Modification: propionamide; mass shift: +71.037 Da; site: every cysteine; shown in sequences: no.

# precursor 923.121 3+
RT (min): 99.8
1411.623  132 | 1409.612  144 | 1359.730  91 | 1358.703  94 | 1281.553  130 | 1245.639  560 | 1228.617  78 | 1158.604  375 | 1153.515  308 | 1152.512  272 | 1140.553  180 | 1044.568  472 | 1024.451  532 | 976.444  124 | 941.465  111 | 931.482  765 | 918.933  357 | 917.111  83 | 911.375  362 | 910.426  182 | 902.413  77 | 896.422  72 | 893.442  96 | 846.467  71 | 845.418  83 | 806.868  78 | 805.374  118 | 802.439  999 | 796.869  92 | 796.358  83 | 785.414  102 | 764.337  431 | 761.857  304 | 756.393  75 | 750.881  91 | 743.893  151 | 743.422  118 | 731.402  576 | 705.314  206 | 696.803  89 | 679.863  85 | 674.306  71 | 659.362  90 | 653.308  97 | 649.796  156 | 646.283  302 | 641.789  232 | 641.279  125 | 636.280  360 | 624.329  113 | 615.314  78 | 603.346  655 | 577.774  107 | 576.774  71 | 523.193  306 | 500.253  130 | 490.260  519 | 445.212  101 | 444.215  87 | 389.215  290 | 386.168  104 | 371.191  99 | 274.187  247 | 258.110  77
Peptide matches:
* YCGQLQM(ox)IQEQISNLEAQITDVR, confident
Mods: oxidation on M7 | Elemental formula: C116H191N33O41S2 | Share of listed intensity explained: 67% | Bond coverage: 18 of 22 | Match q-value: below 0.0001 | Source protein: Keratin, type I cytoskeletal 9 (KRT9, P35527) | Precursor neutral mass: 2766.341 Da | Stretches of unproven order: Y1-Q4, V22-R23
Assigned peaks: 258.110 int. QE, 274.187 y2, 371.191 int. IQE, 386.168 int. QEQ, 389.215 y3, 490.260 y4, 523.193 b4, 603.346 y5, 636.280 b5, 679.863 y12++, 731.402 y6, 743.893 y13++, 764.337 b6, 785.414 y7-NH3, 802.439 y7, 911.375 b7, 917.111 parent-H2O+++, 931.482 y8, 1024.451 b8, 1044.568 y9, 1152.512 b9, 1153.515 b9 iso1, 1158.604 y10, 1228.617 y11-NH3, 1245.639 y11, 1281.553 b10, 1358.703 y12, 1409.612 b11

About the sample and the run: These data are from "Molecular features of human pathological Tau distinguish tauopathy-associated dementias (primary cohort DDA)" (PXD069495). The sample was prepared from Homo sapiens. Recorded for this sample: material: cerebral cortex; clinical group: chronic traumatic encephalopathy; extract: sarkosyl-insoluble fraction. enzyme=trypsin. The peptides were measured on timsTOF Pro.